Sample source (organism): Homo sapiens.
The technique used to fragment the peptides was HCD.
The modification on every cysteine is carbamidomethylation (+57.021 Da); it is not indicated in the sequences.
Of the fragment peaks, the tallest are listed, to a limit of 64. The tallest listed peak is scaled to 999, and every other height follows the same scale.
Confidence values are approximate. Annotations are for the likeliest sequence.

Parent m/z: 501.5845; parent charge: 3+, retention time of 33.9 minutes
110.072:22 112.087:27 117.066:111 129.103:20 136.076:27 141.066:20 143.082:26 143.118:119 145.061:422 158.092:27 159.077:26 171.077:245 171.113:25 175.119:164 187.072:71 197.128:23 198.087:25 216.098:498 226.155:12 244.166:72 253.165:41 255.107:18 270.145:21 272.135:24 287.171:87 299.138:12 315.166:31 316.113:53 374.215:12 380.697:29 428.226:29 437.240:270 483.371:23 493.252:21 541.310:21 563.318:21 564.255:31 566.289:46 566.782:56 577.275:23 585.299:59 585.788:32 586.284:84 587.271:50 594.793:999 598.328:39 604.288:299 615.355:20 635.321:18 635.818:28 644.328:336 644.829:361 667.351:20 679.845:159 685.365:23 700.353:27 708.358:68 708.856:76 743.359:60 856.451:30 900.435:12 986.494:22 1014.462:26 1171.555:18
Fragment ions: 175.119 y_1 +R; 604.288 y_5; 380.697 y_6 2+ +R; 437.240 y_7 2+ +I; 566.289 y_9 2+ +EE; 594.793 y_10 2+ +G; 644.328 y_11 2+ +V; 679.845 y_12 2+ +A; 708.358 y_13 2+ +G; 145.061 b_2 +SG; 216.098 b_3 +A; 315.166 b_4 +V; 743.359 b_8; 158.092 y_1-NH3; 272.135 y_2-NH3; 856.451 y_7-NH3; 493.252 y_8-NH3 2+; 1171.555 y_10-NH3; 585.788 y_10-H2O 2+; 635.321 y_11-H2O 2+; 635.818 y_11-NH3 2+; 198.087 b_3-H2O; 117.066 a_2; 287.171 a_4; 143.118 internal AV-CO; 159.077 internal GE-CO; 171.113 internal AV; 187.072 internal GE; 316.113 internal GEE; 112.087 immonium R-NH3; 644.829 y_11 2+ iso1; 708.856 y_13 2+ iso1
Candidates, best first:
1. SGAVGEEIRPSMNR 0.99
PTMs: none | Elemental formula: C60H103N21O22S | Precursor error: +0.6 ppm | Order not shown by the fragments: P10-N13